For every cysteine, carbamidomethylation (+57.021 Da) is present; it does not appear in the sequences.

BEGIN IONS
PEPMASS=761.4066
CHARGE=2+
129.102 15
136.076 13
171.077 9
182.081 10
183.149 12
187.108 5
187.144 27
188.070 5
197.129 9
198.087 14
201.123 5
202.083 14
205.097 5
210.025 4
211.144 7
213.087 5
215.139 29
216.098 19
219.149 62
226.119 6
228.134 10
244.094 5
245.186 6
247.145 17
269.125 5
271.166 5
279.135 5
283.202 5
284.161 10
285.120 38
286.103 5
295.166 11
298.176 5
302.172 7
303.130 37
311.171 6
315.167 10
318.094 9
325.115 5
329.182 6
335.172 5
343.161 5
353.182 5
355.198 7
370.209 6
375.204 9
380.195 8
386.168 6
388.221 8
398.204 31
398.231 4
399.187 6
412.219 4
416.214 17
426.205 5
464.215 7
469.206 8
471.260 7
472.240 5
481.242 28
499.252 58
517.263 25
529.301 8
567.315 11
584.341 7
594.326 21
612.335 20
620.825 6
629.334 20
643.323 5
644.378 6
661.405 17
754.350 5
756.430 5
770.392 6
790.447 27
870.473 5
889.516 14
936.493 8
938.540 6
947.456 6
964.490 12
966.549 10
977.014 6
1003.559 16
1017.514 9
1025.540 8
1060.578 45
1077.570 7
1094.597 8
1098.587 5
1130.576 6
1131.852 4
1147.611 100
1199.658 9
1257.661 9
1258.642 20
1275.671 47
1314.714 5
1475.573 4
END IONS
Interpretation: FVQSGNVERPILY [0.99]
Formula: C70H108N18O20
Calculated mass: 1520.7987 Da
Mass error: -0.1 ppm
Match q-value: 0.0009
Organism: Caenorhabditis elegans
Fragment annotation:
| m/z | ion |
|---|---|
| 182.08 | y(1) |
| 295.17 | y(2) |
| 661.41 | y(5) |
| 790.45 | y(6) |
| 889.52 | y(7) |
| 1003.56 | y(8) |
| 1060.58 | y(9) |
| 1147.61 | y(10) |
| 1275.67 | y(11) |
| 247.15 | b(2) |
| 375.20 | b(3) |
| 1017.51 | b(9) |
| 644.38 | y(5)-NH3 |
| 1130.58 | y(10)-NH3 |
| 1257.66 | y(11)-H2O |
| 1258.64 | y(11)-NH3 |
| 629.33 | y(11)-H2O^2+ |
| 219.15 | a(2) |
| 315.17 | internal VQS |
| 343.16 | internal NVE |
| 136.08 | immonium Y |

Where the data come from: The sample was taken from Caenorhabditis elegans. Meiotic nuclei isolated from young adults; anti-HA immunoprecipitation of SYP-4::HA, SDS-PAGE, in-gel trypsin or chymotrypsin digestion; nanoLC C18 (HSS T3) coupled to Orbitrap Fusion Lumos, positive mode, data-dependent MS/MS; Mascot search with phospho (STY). The protease used was chymotrypsin.